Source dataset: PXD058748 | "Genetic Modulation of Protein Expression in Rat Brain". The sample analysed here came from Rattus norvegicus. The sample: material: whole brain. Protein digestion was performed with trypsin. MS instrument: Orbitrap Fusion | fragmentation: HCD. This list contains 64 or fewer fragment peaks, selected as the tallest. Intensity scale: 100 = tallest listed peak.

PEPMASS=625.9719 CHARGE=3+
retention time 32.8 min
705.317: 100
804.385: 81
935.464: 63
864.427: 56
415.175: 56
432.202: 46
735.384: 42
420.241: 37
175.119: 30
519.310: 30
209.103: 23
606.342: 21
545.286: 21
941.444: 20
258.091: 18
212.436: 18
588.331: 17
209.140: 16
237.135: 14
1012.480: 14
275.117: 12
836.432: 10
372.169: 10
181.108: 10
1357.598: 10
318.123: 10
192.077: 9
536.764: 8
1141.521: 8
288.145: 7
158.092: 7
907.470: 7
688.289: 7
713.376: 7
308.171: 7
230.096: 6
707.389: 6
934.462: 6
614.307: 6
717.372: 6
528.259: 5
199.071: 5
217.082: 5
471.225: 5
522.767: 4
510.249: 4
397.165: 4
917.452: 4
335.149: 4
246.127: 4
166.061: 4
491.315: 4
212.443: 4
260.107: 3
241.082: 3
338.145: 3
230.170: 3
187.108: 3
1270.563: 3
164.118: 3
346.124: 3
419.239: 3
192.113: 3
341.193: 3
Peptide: [TMTpro]-DVSEEAHVC[Carbamidomethyl]LPC[Carbamidomethyl]R
Probability: 0.99
Alternatives: none found
Molecular formula: C71[13C]7H127N21[15N]2O26S2; Error: -0.0 ppm; Bond coverage: 12 of 12; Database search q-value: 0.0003; Protein match: Metabotropic glycine receptor (Gpr158, D4A6L0); Species: Rattus norvegicus; Observed mass: 1874.894 Da; Residues whose order the peaks leave open: none
Matched peaks: y5 at 705.317, y6 at 804.385, b6 at 935.464, b5 at 864.427, y3-NH3 at 415.175, y3 at 432.202, b4 at 735.384, b1 at 420.241, y1 at 175.119, b2 at 519.310, int. AH at 209.103, b3 at 606.342, y4 at 545.286, y7 at 941.444, int. PC[Carbamidomethyl] at 258.091, b3-H2O at 588.331, int. HV-CO at 209.140, int. HV at 237.135, y8 at 1012.480, a5 at 836.432, int. AH-CO at 181.108, y11 at 1357.598, y2-NH3 at 318.123, b7++ at 536.764, y9 at 1141.521, y1-NH3 at 158.092, a6 at 907.470, y5-NH3 at 688.289, int. AHV at 308.171, int. PC[Carbamidomethyl]-CO at 230.096, a4 at 707.389, b4-H2O at 717.372, y4-NH3 at 528.259, int. SE-H2O at 199.071, int. SE at 217.082, y7++ at 471.225, int. HVC[Carbamidomethyl]L at 510.249, int. HVC[Carbamidomethyl] at 397.165, b6-H2O at 917.452, y2 at 335.149, a2 at 491.315, int. VC[Carbamidomethyl] at 260.107, int. EAH at 338.145, int. VS at 187.108, y10 at 1270.563, int. SEE at 346.124